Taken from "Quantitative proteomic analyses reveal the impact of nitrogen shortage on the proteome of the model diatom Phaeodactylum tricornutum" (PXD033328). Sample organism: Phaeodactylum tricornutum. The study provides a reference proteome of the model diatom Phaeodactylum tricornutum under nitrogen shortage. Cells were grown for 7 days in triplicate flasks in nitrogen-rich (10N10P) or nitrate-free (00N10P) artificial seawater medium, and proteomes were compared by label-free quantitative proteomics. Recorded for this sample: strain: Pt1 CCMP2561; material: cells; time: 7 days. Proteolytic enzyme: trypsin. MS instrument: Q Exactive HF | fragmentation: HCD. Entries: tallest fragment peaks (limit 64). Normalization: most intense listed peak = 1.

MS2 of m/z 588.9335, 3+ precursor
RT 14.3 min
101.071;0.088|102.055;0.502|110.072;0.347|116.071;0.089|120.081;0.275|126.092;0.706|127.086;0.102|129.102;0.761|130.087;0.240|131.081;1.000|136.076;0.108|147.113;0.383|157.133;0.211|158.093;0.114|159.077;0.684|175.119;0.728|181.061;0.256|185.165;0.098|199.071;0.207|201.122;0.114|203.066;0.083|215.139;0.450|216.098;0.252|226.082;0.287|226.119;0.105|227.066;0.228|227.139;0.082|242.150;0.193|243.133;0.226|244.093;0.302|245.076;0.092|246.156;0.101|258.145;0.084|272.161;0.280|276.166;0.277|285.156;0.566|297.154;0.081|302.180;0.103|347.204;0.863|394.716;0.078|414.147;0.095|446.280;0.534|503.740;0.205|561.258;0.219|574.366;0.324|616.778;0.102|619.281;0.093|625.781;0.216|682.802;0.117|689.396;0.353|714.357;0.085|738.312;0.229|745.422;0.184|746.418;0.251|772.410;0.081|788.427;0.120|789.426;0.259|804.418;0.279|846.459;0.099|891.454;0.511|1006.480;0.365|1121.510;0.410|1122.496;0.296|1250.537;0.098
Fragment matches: y1 +R 175.119, y2 +T 276.166, y3 +A 347.204, y5 +KV 574.366, y6 +D 689.396, y7 +D 804.418, y8 +S 891.454, y9 +D 1006.480, y9²⁺ 503.740, y10 +D 1121.510, y10²⁺ 561.258, y11²⁺ +E 625.781, y12²⁺ +N 682.802, b2 +SA 159.077, b3 +L 272.161, y1-NH3 158.093, y11-H2O²⁺ 616.778, y13-H2O²⁺ 738.312, a2 131.081, int(DS) 203.066, int(LE-CO) 215.139, int(EN-CO) 216.098, int(EN-H2O) 226.082, int(ED-H2O) 227.066, int(LE) 243.133, int(EN) 244.093, int(ED) 245.076, immonium E 102.055
Best match: SALENEDDSDDKVATR [0.99]
Modifications: none | Calculated mass: 1763.7810 Da | Mass error: -1.3 ppm | Backbone bonds with an ion: 13 of 15 | Source protein: Uncharacterized protein (PHATRDRAFT_26173, B7FUC8) | Species: Phaeodactylum tricornutum | Precursor neutral mass: 1763.779 Da | Residues the ladder does not order: S1-A2, K12-V13